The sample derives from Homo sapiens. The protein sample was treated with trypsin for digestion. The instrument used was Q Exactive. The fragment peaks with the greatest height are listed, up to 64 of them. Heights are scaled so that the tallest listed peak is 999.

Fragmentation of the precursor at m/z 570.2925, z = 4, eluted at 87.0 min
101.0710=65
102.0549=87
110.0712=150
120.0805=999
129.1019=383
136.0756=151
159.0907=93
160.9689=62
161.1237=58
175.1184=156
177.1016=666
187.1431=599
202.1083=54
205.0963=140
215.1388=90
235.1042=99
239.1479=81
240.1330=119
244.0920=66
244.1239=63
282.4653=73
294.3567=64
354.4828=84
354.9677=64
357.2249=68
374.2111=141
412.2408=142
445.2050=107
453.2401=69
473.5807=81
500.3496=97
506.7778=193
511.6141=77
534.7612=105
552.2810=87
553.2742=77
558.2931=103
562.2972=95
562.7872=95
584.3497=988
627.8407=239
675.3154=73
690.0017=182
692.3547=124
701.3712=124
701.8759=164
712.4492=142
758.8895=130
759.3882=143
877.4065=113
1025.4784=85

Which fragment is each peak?
175.1184 = y1, 374.2111 = y3, 584.3497 = y5, 712.4492 = y6, 506.7778 = y9 2+, 627.8407 = y11 2+, 701.3712 = y12 2+, 758.8895 = y13 2+, 205.0963 = b2, 877.4065 = b7, 412.2408 = y7-NH3 2+, 562.2972 = y10-H2O 2+, 562.7872 = y10-NH3 2+, 177.1016 = a2, 244.0920 = int. DQ, 445.2050 = int. SDK[GG], 101.0710 = Q immonium, 102.0549 = E immonium, 120.0805 = F immonium, 701.8759 = y12 2+ isotope, 759.3882 = y13 2+ isotope

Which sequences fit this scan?
GFSDK[GG]LDFLEGDQKPLAQR (very high, 99%)

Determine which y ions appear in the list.
y1, y3, y5, y6, y9, y11, y12 and y13.

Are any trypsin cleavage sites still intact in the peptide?
None present.

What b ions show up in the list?
b2 and b7.